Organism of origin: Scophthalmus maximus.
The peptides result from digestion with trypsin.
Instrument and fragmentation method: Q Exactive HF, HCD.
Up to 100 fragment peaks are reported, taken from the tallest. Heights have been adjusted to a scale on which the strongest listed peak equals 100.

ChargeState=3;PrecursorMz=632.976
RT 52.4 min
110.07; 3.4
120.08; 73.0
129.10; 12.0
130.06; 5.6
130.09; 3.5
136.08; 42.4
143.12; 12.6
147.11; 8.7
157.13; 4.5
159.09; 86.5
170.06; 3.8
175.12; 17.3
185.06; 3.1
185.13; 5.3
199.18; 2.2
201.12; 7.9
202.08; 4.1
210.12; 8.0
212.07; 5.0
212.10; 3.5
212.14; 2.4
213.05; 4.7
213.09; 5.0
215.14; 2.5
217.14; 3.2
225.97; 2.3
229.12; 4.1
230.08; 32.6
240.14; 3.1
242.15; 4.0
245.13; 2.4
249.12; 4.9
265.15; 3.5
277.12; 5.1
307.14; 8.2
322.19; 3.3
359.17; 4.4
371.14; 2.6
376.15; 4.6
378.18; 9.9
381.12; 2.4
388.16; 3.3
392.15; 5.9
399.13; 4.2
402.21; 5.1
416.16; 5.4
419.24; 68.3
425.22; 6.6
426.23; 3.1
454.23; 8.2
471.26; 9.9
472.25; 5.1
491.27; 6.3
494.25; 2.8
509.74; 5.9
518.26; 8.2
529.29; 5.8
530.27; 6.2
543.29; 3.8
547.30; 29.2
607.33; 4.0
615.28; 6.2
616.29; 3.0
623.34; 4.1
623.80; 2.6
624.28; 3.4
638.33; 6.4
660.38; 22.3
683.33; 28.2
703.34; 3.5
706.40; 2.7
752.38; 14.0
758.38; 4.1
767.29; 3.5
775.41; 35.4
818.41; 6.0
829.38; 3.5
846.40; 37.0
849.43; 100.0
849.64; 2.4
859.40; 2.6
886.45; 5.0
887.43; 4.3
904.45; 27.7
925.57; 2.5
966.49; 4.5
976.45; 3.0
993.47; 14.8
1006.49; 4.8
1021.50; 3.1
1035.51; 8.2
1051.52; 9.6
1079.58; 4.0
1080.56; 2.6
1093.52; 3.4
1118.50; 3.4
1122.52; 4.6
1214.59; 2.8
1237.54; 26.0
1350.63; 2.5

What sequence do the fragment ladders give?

Precursor neutral mass is 1895.906 Da (m/z 632.976, charge state 3+).

The y ladder begins at 19.018 (water plus a proton) and is read from the C-terminus:
y1 175.12: +156.10 = R
y2 322.19: +147.07 = F
y3 419.24: +97.05 = P
y4 547.30: +128.06 = Q
y5 660.38: +113.08 = L/I
y6 775.41: +115.03 = D
y7 904.45: +129.04 = E
y8 1051.52: +147.07 = F
y9 1214.59: +163.07 = Y
Beyond the last y ion, up to the whole peptide (MH+): 682.32 = an unread stretch

b ladder, starting at 1.007 for a proton, read from the N-terminus:
b? 471.26: +470.25 = an unread stretch
b? 683.33: +212.07 = possibly D + P (order not shown)
b? 846.40: +163.07 = Y
b? 993.47: +147.07 = F
b? 1237.54: +244.07 = possibly D + E, or M(+15.99) + P (order not shown)
b? 1350.63: +113.09 = L/I

What the steps support is (470.25 Da)(212.07 Da)YFEDLQPFR; they leave the rest open. Each L may be isoleucine.

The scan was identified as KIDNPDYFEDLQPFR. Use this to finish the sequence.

Gap 470.25 -> KIDN (470.249)
Gap 212.07 -> PD (212.080)
Calculated mass 1895.905 Da; observed 1895.906 Da.

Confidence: almost certain, 99%
Ions assigned:
ion	m/z
Imm-F	120.08
Imm-Y	136.08
y1	175.12
int(ID-CO)	201.12
y3(2+)	210.12
int(NP)	212.10
int(PD)	213.09
int(PF-CO)	217.14
int(ID)	229.12
int(LQ)	242.15
int(PF)	245.13
int(FE-CO)	249.12
int(FE)	277.12
y2	322.19
int(PDY)	376.15
int(FED)	392.15
y3-NH3	402.21
y3	419.24
b4-NH3	454.23
b4	471.26
y4-H2O	529.29
y4-NH3	530.27
y4	547.30
y5	660.38
b6	683.33
y6-NH3	758.38
int(PDYFED)	767.29
y6	775.41
a7	818.41
b7	846.40
y7-H2O	886.45
y7-NH3	887.43
y7	904.45
b8-NH3	976.45
b8	993.47
y8	1051.52
y9	1214.59
b10	1237.54
b11	1350.63
Probable co-eluting peptide: DNWPNFLAC[+57.0215]K [z=2] - y1 147.11, b2 230.08, y2 307.14, y3 378.18, b3 416.16, y4 491.27, y5 638.33, y7 849.43, y8 1035.51